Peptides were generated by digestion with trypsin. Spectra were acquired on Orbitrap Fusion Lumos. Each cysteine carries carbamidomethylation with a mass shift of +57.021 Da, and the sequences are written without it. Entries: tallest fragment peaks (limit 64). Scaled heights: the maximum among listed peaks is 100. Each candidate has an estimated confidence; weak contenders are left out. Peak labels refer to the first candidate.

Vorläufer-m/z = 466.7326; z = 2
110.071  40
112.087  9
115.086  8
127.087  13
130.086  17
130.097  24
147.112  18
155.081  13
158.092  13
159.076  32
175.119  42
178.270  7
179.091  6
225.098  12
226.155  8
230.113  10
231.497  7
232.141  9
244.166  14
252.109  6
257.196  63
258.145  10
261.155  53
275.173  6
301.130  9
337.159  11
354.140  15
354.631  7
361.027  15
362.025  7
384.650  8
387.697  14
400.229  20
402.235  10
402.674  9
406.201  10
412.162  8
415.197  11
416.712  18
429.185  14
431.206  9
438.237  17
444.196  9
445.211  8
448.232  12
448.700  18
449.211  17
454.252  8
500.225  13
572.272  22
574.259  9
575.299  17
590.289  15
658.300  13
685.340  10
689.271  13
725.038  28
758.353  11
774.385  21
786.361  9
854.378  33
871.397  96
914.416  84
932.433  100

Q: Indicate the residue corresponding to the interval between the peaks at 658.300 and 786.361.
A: Between the peaks lies a gap of 128.061, matching glutamine (Q), for which the residue mass is 128.059.

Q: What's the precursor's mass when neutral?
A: M = (m/z − 1.00728) × 2 = 931.451 Da.

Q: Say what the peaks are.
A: y1 +K (147.112); y2 +Q (275.173); y3 +Y (438.237); y4 +H (575.299); y6 +AQ (774.385); y6(2+) (387.697); b2 +SA (159.076); b3 +A (230.113); b6 +QHY (658.300); b7 +Q (786.361); y1-NH3 (130.086); y2-NH3 (258.145); Imm-H (110.071)

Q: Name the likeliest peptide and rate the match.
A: SAAQHYQK
Posterior probability: 99%

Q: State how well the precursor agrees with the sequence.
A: Calculated m/z 466.7329 implies an error of -0.6 ppm.

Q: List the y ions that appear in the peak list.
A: y1, y2, y3, y4 and y6.

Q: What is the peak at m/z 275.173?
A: m/z 275.173 is y2: the last 2 residues (QK), charge 1+.